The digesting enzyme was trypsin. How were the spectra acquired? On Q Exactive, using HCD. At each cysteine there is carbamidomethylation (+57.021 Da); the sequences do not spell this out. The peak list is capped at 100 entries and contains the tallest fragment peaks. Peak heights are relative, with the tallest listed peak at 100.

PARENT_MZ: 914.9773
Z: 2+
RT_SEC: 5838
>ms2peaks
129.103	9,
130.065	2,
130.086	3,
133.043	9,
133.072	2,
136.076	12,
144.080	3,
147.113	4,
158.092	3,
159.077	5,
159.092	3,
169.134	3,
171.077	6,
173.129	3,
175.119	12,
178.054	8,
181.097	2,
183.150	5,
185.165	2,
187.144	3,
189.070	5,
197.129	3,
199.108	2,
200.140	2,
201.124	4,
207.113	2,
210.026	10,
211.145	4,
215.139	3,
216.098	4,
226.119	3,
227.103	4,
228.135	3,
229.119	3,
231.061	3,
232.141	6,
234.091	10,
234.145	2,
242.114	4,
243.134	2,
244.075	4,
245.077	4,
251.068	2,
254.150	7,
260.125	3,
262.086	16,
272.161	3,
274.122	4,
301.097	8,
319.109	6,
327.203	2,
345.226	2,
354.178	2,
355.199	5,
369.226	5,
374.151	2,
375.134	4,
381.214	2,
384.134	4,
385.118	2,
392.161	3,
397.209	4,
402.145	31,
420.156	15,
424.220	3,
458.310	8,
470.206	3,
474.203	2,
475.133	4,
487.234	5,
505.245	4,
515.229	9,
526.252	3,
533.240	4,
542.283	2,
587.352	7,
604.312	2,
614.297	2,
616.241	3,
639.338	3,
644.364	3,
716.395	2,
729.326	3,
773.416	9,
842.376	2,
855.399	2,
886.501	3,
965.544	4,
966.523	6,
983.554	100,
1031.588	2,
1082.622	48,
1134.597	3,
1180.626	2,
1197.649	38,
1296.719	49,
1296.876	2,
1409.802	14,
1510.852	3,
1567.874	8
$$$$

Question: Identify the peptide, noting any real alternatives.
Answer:
#1 CTGTIVDVPIGEELLGR, confident, 99%

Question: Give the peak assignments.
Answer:
- y9, 983.554
- y12, 1296.719
- y10, 1082.622
- y11, 1197.649
- b4-H2O, 402.145
- b2, 262.086
- b4, 420.156
- y13, 1409.802
- y1, 175.119
- a2, 234.091
- y7, 773.416
- a1, 133.043
- b5-H2O, 515.229
- y4, 458.310
- y15, 1567.874
- b3-H2O, 301.097
- y5, 587.352
- int. GTI-H2O, 254.150
- b3, 319.109
- y9-NH3, 966.523
- y2, 232.141
- int. PI-CO, 183.150
- int. TG, 159.077
- int. PIGE, 397.209
- int. TGT-H2O, 242.114
- a5, 505.245
- b5, 533.240
- b2-H2O, 244.075
- int. PI, 211.145
- y9-H2O, 965.544
- int. VP, 197.129
- y1-NH3, 158.092
- int. PIGEE, 526.252
- y8, 886.501
- b7-H2O, 729.326
- int. TGT, 260.125
- int. TI, 215.139
- y14, 1510.852
- int. GTI, 272.161
- int. PIGEEL, 639.338
- a4, 392.161
- int. TI-CO, 187.144
- int. VP-CO, 169.134
- y6, 716.395
- y3, 345.226
- int. EL, 243.134
- y11-NH3, 1180.626
- b6-H2O, 614.297

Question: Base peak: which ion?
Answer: The signal at m/z 983.554 is annotated y9: the last 9 residues (PIGEELLGR), charge 1+.

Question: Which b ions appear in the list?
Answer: b2, b3, b4 and b5.